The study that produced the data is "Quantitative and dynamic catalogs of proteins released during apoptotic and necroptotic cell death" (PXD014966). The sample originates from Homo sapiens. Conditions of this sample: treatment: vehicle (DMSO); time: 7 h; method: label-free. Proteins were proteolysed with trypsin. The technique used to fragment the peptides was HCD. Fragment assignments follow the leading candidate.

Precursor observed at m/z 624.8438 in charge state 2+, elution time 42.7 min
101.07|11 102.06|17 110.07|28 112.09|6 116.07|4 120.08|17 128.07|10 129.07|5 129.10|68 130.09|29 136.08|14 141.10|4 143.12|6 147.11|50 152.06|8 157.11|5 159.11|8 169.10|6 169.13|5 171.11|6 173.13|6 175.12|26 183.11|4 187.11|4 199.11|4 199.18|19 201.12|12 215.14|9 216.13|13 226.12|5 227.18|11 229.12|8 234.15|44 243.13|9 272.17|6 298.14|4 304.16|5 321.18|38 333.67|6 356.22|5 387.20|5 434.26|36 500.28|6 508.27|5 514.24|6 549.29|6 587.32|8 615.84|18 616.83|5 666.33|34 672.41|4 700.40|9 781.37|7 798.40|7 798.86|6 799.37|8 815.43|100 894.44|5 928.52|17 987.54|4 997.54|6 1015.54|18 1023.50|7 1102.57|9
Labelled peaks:
m/z 147.11: y1 +K
m/z 234.15: y2 +S
m/z 321.18: y3 +S
m/z 434.26: y4 +I
m/z 549.29: y5 +D
m/z 387.20: b3 +RTE
m/z 500.28: b4 +L
m/z 587.32: b5 +S
m/z 700.40: b6 +I
m/z 815.43: b7 +D
m/z 928.52: b8 +I
m/z 1015.54: b9 +S
m/z 1102.57: b10 +S
m/z 129.10: y1-H2O
m/z 130.09: y1-NH3
m/z 216.13: y2-H2O
m/z 798.40: b7-NH3
m/z 997.54: b9-H2O
m/z 672.41: a6
m/z 987.54: a9
m/z 615.84: parent-H2O++
m/z 173.13: int LS-CO
m/z 183.11: int LS-H2O
m/z 201.12: int LS
m/z 215.14: int EL-CO
m/z 229.12: int ID
m/z 243.13: int EL
m/z 102.06: imm. E
m/z 112.09: imm. R-NH3
Peptide call: RTELSIDISSK
Conf.: 0.99
Close rivals: nothing close
Neutral mass: 1247.673 Da